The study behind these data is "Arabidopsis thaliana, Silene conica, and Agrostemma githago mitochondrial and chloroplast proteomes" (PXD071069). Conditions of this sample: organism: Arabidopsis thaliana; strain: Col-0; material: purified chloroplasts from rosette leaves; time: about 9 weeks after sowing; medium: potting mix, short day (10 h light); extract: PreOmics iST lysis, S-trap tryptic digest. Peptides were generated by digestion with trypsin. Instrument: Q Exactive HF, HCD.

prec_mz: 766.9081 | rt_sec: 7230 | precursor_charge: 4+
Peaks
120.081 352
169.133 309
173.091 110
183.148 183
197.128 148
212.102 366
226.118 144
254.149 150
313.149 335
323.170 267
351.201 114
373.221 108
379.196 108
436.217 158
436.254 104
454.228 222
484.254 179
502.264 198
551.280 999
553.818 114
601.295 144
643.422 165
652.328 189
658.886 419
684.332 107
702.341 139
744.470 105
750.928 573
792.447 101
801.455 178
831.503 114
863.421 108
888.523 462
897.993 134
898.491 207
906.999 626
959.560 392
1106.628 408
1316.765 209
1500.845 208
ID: EAPVGFTPPQLDPNTPSPIFAGSTGGLLRK [highly likely, 90%]
Modifications: none
Mass error: +0.1 ppm
Share of listed intensity explained: 91%
Bonds covered: 13 of 29
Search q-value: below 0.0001
Precursor neutral mass: 3063.603 Da
Order taken from the database: E1-G5, P8-D12, P13-N14, P16-S17, P18-I19, G25-K30
Ion assignments: 120.08 = F immonium | 169.13 = int. PV-28 | 173.09 = a(2) | 197.13 = int. PV | 212.10 = int. PN | 226.12 = int. PQ | 254.15 = int. PVG | 313.15 = int. PNT | 323.17 = int. PPQ | 379.20 = b(4)-18 | 436.22 = b(5)-18 | 436.25 = y(9)-17(2+) | 454.23 = b(5) | 502.26 = int. PVGFT | 551.28 = int. PPQLD | 553.82 = y(11)(2+) | 601.30 = b(6) | 643.42 = y(6) | 658.89 = y(13)(2+) | 684.33 = b(7)-18 | 702.34 = b(7) | 744.47 = y(7) | 750.93 = y(15)(2+) | 792.45 = y(16)-18(2+) | 801.46 = y(16)(2+) | 831.50 = y(8) | 888.52 = y(9) | 897.99 = y(18)-18(2+) | 898.49 = y(18)-17(2+) | 907.00 = y(18)(2+) | 959.56 = y(10) | 1106.63 = y(11) | 1316.77 = y(13) | 1500.85 = y(15)